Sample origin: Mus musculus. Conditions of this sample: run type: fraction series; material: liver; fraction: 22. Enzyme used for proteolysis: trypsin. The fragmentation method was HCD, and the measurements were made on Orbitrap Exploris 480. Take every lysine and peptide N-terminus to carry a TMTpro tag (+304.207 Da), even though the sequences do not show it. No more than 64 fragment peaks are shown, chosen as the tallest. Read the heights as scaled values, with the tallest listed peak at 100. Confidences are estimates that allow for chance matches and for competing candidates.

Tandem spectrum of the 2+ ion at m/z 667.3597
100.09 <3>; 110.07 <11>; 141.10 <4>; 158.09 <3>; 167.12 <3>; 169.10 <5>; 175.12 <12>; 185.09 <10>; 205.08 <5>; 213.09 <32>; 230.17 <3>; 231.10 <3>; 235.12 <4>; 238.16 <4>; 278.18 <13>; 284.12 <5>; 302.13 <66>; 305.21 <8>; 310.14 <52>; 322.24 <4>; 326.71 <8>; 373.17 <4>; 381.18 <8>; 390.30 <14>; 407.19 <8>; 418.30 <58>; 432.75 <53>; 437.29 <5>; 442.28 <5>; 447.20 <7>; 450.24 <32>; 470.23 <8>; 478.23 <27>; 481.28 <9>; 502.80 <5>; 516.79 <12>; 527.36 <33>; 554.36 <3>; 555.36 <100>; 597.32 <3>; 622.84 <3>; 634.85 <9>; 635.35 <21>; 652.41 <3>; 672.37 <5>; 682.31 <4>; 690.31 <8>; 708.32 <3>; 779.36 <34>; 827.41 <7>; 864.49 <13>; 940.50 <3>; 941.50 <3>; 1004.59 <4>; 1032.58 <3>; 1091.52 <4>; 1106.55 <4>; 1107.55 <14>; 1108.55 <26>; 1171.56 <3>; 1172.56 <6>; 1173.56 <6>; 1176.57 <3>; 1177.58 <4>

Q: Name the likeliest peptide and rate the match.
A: LHPPDPAPDA
Probability correct: 99%
Alternatives: none

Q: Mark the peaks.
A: imm H at 110.07, internal PA-CO at 141.10, internal PA at 169.10, internal PD-CO at 185.09, y2+ at 205.08, internal PD at 213.09, internal HP at 235.12, y3-H2O+ at 284.12, y3+ at 302.13, cleaved tag at 305.21, internal PPD at 310.14, y4+ at 373.17, internal PDPA at 381.18, a1+ at 390.30, internal PPDP at 407.19, b1+ at 418.30, b5++ at 432.75, internal HPPD at 447.20, y5+ at 470.23, internal PPDPA at 478.23, b6++ at 481.28, b7++ at 516.79, a2+ at 527.36, b2+ at 555.36, b9++ at 622.84, b3+ at 652.41, y7+ at 682.31, y8+ at 779.36, b5+ at 864.49, a7+ at 1004.59, b7+ at 1032.58

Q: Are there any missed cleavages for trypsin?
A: None present.